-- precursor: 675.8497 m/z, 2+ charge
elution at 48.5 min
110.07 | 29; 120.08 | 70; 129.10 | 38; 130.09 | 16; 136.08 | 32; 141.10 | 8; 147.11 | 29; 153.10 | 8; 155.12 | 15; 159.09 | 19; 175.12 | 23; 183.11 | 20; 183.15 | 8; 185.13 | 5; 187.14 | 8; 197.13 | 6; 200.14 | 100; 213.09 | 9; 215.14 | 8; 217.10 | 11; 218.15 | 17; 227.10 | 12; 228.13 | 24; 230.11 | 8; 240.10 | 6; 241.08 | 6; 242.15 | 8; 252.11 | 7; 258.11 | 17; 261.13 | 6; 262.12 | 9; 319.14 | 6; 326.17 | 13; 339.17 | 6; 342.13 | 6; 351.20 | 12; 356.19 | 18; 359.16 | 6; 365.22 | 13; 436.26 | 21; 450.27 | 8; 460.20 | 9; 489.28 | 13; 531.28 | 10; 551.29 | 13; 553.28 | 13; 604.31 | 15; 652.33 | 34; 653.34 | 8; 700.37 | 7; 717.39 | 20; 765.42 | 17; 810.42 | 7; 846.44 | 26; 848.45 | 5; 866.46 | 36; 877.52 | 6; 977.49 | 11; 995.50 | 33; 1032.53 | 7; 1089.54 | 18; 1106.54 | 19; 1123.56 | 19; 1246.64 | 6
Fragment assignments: {"imm(F)": 120.08, "y1-H2O": 129.10, "y1-NH3": 130.09, "y1": 147.11, "internal-TL-CO": 187.14, "internal-TL-H2O": 197.13, "a2": 200.14, "internal-TL": 215.14, "y2": 218.15, "b2": 228.13, "internal-QE-CO": 230.11, "internal-QE-H2O": 240.10, "internal-LQ": 242.15, "internal-QE": 258.11, "b3-NH3": 339.17, "b3": 356.19, "y3": 365.22, "y4": 436.26, "y5": 551.29, "y10-H2O²⁺": 553.28, "y6": 652.33, "y7": 765.42, "y8-H2O": 848.45, "y8": 866.46, "y9-H2O": 977.49, "y9": 995.50, "y10-NH3": 1106.54, "y10": 1123.56}
Assignment: NLQETLTDAFAK, firm, 99%
PTMs: none; Monoisotopic mass: 1349.6827 Da; Cleavages seen: 10 of 11; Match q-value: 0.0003; Neutral mass: 1349.685 Da

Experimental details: Proteins were cut into peptides with trypsin. Fragmentation by HCD.